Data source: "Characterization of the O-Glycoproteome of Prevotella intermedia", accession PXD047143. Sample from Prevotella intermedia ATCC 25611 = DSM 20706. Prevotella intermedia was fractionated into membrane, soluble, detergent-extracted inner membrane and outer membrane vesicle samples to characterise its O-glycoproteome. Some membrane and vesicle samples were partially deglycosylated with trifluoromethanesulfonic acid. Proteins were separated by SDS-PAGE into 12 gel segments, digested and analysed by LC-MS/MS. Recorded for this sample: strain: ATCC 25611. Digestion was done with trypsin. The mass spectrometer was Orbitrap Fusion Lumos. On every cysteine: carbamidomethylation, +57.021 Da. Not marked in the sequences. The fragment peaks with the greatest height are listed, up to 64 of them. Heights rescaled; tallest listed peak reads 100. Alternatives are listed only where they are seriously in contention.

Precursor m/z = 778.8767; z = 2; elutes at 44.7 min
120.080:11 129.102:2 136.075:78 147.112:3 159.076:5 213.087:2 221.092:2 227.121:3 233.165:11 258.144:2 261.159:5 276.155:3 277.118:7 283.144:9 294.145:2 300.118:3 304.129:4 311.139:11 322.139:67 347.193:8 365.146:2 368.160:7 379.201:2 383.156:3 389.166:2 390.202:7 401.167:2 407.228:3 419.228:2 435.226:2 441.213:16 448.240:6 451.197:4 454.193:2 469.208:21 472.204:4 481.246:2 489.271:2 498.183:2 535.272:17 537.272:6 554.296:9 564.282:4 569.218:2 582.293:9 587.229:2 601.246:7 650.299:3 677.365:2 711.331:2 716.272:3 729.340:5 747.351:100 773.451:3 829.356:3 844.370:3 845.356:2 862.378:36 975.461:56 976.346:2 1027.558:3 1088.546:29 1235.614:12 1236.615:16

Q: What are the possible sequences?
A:
1. TGYFILDPDSTAEK	near certain

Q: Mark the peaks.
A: 747.351 y7; 136.075 immonium Y; 322.139 b3; 975.461 y9; 862.378 y8; 1088.546 y10; 469.208 b4; 535.272 y5; 441.213 a4; 1236.615 y11 iso1; 1235.614 y11; 120.080 immonium F; 311.139 int. YF; 233.165 int. FI-CO; 554.296 a5; 283.144 int. YF-CO; 582.293 b5; 347.193 y3; 601.246 int. PDSTAE; 368.160 int. GYF; 448.240 y4; 729.340 y7-H2O; 261.159 int. FI; 159.076 b2; 564.282 b5-H2O; 304.129 b3-H2O; 472.204 int. PDSTA; 451.197 b4-H2O; 844.370 y8-H2O; 650.299 y6; 147.112 y1; 276.155 y2; 300.118 int. PDS; 489.271 int. FILD; 129.102 y1-H2O; 677.365 b6-H2O; 401.167 int. PDST; 221.092 int. GY; 294.145 a3; 845.356 y8-NH3; 258.144 y2-H2O; 213.087 int. DP; 481.246 int. GYFI; 389.166 int. STAE

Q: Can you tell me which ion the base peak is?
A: m/z 747.351 is due to y7, that is, the last 7 residues (PDSTAEK), charge 1+.

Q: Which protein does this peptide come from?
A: Glutamine--tRNA ligase (CLI71_03010, A0A2A6EHK1), residues 540 to 553 (not unique: other genes encoding it, 10).

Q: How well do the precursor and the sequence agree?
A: theoretical_mz=778.8776; error=-1.1 ppm.

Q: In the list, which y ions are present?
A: y1, y2, y3, y4, y5, y6, y7, y8, y9, y10 and y11.